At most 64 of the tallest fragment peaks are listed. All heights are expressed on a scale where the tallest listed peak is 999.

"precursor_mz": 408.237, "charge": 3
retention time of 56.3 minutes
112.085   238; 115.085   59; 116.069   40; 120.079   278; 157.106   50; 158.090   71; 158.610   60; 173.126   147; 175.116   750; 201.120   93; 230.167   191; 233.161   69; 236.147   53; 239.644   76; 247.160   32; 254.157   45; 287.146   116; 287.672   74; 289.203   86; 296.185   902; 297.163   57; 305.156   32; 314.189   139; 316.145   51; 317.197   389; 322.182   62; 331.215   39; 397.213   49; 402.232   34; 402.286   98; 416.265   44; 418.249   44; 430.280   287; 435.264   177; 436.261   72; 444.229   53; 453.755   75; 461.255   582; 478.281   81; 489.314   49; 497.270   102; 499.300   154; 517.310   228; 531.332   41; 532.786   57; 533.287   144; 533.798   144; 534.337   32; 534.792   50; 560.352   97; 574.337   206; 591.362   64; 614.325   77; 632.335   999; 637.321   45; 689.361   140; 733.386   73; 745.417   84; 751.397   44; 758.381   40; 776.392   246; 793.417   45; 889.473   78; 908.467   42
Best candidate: (tmt)-SLSDLFRR (0.99)
Formula: C51[13C]4H92N15[15N]O15
Matched intensity: 79%
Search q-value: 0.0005
Source protein: Transforming acidic coiled-coil-containing protein 1 (Tacc1, Q6Y685)
Residues: 656-663
Organism: Mus musculus
Observed mass: 1221.689 Da
Peaks accounted for: 112.085 [R-NH3 immonium], 120.079 [F immonium], 157.106 [y1-H2O], 158.090 [y1-NH3], 173.126 [internal LS-CO], 175.116 [y1], 201.120 [internal LS], 230.167 [cleaved tag], 239.644 [y3²⁺], 287.672 [y4-NH3²⁺], 289.203 [a1], 296.185 [y4²⁺], 314.189 [y2-NH3], 316.145 [internal LSD], 317.197 [b1], 331.215 [y2], 397.213 [y6²⁺], 402.232 [p-H2O³⁺], 402.286 [a2], 430.280 [b2], 453.755 [y7²⁺], 461.255 [y3-NH3], 478.281 [y3], 489.314 [a3], 499.300 [b3-H2O], 517.310 [b3], 574.337 [y4-NH3], 591.362 [y4], 614.325 [b4-H2O], 632.335 [b4], 689.361 [y5-NH3], 745.417 [b5], 776.392 [y6-NH3], 793.417 [y6], 889.473 [y7-NH3]

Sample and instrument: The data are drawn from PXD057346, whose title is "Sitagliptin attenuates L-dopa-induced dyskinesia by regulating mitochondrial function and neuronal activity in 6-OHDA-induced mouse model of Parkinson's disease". Biological source: Mus musculus. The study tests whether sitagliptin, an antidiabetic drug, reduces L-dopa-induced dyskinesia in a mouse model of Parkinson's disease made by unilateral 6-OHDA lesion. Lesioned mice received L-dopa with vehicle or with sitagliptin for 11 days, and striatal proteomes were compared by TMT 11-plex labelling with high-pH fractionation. Sample details: run type: fraction series; material: striatum; mixed conditions: vehicle + L-dopa and sitagliptin + L-dopa; fraction: fraction 01. Protease used: trypsin. MS/MS on Orbitrap Exploris 240, fragmentation by HCD.